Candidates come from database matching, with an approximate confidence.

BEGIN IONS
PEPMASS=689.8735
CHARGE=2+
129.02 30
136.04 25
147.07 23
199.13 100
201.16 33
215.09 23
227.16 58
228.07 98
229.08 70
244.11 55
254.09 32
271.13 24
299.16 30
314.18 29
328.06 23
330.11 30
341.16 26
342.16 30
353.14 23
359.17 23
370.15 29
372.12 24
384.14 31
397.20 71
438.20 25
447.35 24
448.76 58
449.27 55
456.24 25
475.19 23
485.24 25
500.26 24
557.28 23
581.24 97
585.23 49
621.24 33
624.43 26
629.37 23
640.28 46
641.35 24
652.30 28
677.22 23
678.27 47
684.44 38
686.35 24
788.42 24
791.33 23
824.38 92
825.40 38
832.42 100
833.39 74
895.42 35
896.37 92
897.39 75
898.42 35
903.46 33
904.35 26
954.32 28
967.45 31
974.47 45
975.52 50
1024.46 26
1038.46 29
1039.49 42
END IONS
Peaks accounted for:
y1 +K	147.07
y4 +YM[+15.9949]K	585.23
y5 +V	684.44
y7 +PD	896.37
y7^2+	448.76
y8 +A	967.45
y9 +A	1038.46
b3 +GGL	228.07
b4 +L	341.16
y1-H2O	129.02
b8-H2O	677.22
imm. Y	136.04
Putative IDs:
1. GGLLAAPDVYM[+15.9949]KK - secure
Modified residues: oxidation on M11
Formula: C62H103N15O18S
Cleavages seen: 7 of 12
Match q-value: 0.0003
Protein match: D-fructose 1,6-bisphosphatase class 2/sedoheptulose 1,7-bisphosphatase (Tery_0948, Q117I5)
Organism: Trichodesmium erythraeum
Residues the ladder does not order: G1-L3, P7-D8, Y10-K12

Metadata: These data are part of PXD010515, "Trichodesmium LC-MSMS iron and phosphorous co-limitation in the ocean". Species of origin: Trichodesmium erythraeum IMS101. The sample: strain: IMS101. The enzyme used for digestion was trypsin. Acquired on Orbitrap Fusion. Expect fragment mass errors of up to 0.5 m/z.